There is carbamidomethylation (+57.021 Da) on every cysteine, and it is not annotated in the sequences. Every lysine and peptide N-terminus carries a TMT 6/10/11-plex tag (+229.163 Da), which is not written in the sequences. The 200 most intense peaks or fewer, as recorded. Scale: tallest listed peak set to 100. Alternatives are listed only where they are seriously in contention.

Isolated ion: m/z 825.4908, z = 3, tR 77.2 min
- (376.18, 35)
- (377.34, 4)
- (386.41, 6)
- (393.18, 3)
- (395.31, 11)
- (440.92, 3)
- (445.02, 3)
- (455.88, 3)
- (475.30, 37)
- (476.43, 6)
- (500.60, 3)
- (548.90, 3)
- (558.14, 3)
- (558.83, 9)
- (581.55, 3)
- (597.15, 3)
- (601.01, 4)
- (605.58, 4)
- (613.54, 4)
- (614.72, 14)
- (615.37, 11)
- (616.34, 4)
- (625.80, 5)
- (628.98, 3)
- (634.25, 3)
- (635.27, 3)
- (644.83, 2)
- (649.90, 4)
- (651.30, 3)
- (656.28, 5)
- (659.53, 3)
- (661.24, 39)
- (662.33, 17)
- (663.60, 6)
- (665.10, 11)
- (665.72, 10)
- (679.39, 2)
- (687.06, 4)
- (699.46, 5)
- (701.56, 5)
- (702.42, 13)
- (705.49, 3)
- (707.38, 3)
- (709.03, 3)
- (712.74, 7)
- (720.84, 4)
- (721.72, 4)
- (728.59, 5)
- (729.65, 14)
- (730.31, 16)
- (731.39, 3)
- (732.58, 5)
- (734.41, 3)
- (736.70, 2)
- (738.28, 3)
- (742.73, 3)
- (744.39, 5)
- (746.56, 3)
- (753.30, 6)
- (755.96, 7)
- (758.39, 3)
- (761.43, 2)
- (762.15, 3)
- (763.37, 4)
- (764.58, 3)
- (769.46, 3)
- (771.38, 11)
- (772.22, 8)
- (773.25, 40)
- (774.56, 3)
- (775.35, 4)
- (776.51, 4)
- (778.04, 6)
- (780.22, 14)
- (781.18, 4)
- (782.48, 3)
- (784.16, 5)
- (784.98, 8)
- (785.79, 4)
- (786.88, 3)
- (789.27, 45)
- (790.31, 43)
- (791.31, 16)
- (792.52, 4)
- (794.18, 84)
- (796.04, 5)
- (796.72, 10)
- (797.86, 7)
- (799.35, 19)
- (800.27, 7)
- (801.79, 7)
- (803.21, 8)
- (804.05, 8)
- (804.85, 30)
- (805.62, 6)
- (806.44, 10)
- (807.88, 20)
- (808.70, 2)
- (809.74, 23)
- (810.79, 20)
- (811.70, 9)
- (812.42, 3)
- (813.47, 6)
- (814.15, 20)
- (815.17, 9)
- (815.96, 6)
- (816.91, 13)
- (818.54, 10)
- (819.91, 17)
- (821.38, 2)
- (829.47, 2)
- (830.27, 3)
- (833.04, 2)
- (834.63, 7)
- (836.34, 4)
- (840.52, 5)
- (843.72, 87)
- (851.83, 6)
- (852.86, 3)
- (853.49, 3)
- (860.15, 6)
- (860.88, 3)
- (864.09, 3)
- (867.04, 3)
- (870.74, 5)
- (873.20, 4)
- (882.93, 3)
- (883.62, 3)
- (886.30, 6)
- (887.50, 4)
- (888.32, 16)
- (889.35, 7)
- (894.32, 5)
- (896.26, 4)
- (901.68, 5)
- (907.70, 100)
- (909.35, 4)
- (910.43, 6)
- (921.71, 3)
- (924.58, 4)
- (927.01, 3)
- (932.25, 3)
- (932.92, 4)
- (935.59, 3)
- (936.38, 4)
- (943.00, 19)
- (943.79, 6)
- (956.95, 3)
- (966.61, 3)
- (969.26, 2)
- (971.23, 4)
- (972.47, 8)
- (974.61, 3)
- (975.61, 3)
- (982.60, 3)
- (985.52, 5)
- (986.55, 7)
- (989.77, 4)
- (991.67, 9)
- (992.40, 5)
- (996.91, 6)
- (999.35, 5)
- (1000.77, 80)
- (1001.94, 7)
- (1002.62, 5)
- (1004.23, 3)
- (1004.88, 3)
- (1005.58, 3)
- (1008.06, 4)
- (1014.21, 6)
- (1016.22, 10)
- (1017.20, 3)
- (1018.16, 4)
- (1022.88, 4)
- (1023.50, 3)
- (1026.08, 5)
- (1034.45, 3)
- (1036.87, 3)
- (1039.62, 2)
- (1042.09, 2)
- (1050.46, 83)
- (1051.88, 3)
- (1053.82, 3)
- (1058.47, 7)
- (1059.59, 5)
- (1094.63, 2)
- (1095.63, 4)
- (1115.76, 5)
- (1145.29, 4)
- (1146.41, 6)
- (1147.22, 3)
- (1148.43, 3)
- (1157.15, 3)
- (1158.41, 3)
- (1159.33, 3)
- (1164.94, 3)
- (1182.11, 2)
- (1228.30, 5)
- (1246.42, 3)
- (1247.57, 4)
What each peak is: 376.18 [y1]; 475.30 [y2]; 661.24 [y3]; 665.10 [b8++]; 730.31 [b9++]; 907.70 [b12++]; 1000.77 [b13++]; 1050.46 [b14++]; 395.31 [b3++ or y4++]; 614.72 [b7++ or y8-H2O++]; 771.38 [b3-H2O or y4-H2O]; 789.27 [y4 or b3]; 794.18 [y11++ or b10++]; 843.72 [y12++ or b11++]; 888.32 [y5 or b4]; 377.34 [y1 iso1]; 476.43 [y2 iso1]; 662.33 [y3 iso1]
Ranking:
#1 KSDVINLTEQVQWVK, probability 99%
Formula: C104[13C]12H191N24[15N]3O31 | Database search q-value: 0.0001 | Observed mass: 2473.451 Da

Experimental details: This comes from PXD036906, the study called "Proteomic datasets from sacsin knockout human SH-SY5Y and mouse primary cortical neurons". The origin of the sample is Mus musculus. The sample was digested using trypsin. The fragments were produced by CID. The fragment scans are low resolution (about ±0.5 m/z).